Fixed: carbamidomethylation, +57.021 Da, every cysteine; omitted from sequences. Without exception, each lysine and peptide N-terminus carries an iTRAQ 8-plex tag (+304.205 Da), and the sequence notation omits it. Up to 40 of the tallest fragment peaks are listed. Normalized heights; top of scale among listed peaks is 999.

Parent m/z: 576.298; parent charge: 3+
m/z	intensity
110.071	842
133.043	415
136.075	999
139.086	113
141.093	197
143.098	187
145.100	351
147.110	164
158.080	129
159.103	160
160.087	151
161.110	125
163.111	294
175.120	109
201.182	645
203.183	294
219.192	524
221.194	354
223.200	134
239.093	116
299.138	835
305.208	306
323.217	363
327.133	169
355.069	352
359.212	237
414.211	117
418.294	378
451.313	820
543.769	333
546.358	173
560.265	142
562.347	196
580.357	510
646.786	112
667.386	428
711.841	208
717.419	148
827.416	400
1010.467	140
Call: IQSCGCHEK
Confidence in the match: 0.99
Chemical formula: C57[13C]14H119N21[15N]2O22S2
Bond coverage: 5 of 8
Protein: Laminin subunit alpha (C7M84_002668, A0A423TQC0)
Protein positions: 443-451
Order not fixed by the main ion series: S3-C6
Interpreted peaks: 451.313 [y1+] | 580.357 [y2+] | 717.419 [y3+] | 359.212 [y3++] | 418.294 [b1+] | 546.358 [b2+] | 1010.467 [b6+] | 562.347 [y2-H2O+] | 646.786 [y8-NH3++] | 110.071 [H immonium] | 133.043 [C(cam) immonium]

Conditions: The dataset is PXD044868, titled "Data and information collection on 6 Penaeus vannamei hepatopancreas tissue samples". Sample organism: Penaeus vannamei. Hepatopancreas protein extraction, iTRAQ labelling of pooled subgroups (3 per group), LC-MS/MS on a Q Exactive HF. Recorded for this sample: material: hepatopancreas; treatment: white spot syndrome virus infection; time: 12 h post infection. Protease for the digest: trypsin. Spectrometer: Q Exactive HF.